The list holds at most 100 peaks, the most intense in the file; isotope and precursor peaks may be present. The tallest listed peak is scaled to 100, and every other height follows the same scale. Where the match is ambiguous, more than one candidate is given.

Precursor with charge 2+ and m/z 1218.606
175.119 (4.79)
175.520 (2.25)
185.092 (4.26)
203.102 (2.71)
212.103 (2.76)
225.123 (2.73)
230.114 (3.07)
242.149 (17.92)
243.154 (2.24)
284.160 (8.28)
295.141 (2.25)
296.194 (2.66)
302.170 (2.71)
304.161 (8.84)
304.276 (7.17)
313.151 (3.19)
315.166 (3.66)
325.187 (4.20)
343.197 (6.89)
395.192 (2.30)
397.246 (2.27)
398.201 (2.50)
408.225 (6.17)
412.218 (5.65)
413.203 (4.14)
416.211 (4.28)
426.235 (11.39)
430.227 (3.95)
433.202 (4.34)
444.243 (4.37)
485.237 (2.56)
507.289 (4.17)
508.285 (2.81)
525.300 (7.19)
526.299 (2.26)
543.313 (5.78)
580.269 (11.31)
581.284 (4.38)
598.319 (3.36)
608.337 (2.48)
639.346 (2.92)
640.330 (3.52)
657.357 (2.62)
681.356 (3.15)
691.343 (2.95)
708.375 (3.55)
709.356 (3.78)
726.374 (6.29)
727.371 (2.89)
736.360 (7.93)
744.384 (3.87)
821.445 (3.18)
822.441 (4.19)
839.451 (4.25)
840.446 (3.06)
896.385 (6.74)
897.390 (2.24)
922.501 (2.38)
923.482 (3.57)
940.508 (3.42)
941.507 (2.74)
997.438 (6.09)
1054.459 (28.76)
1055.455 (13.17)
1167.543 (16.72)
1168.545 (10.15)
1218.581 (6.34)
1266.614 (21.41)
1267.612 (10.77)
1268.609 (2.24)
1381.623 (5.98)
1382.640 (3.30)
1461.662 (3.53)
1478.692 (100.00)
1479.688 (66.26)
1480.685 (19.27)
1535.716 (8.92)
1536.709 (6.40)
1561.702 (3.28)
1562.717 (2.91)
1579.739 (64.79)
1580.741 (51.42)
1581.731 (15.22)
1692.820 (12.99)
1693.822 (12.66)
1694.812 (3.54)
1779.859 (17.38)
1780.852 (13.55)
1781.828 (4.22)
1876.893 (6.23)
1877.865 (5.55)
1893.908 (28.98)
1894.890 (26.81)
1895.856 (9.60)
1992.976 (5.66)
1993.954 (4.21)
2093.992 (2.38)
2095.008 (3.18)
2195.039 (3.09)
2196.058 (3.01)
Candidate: IQTTVNSITPDVLGTC[+57.0215]GVFEER (prob. 99%)
Modifications: carbamidomethylation on C16; Chemical formula: C104H170N28O37S; Matched intensity: 81%; Backbone bonds with an ion: 19 of 21; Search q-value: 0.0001; Protein's organism: Toxoplasma gondii; Order not shown by the fragments: I1-Q2, G17-V18
Ion assignments: y1+ +R 175.119; y2+ +E 304.161; y3+ +E 433.202; y4+ +F 580.269; y6+ +GV 736.360; y7+ +C[+57.0215] 896.385; y8+ +T 997.438; y9+ +G 1054.459; y10+ +L 1167.543; y11+ +V 1266.614; y12+ +D 1381.623; y13+ +P 1478.692; y14+ +T 1579.739; y15+ +I 1692.820; y16+ +S 1779.859; y17+ +N 1893.908; y18+ +V 1992.976; y19+ +T 2093.992; y20+ +T 2195.039; b2+ +IQ 242.149; b3+ +T 343.197; b4+ +T 444.243; b5+ +V 543.313; b6+ +N 657.357; b7+ +S 744.384; y13-NH3+ 1461.662; b2-NH3+ 225.123; b3-H2O+ 325.187; b4-H2O+ 426.235; b5-H2O+ 525.300; b6-H2O+ 639.346; b6-NH3+ 640.330; b7-H2O+ 726.374; b8-H2O+ 839.451; b9-H2O+ 940.508; int. TT-H2O 185.092; int. TT 203.102; int. QT-H2O 212.103; int. QT 230.114; int. TTV-H2O 284.160; int. TTV 302.170; int. TVN 315.166; int. TPDV 413.203; int. TTVN 416.211; int. QTTV 430.227; b2+ M+1 243.154; b5-H2O+ M+1 526.299; b7-H2O+ M+1 727.371; b8-H2O+ M+1 840.446; y7+ M+1 897.390; b9-H2O+ M+1 941.507; y9+ M+1 1055.455; y10+ M+1 1168.545; y11+ M+1 1267.612; y11+ M+2 1268.609; y13+ M+1 1479.688; y13+ M+2 1480.685; y14+ M+1 1580.741; y14+ M+2 1581.731; y15+ M+1 1693.822; y15+ M+2 1694.812; y16+ M+1 1780.852; y19+ M+1 2095.008; y20+ M+1 2196.058

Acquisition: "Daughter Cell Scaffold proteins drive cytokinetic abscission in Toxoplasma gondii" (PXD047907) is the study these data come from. Taxon: Toxoplasma gondii GT1. Conditions of this sample: material: tachyzoites. Proteins were proteolysed with trypsin. The experiment used Q Exactive as its mass spectrometer.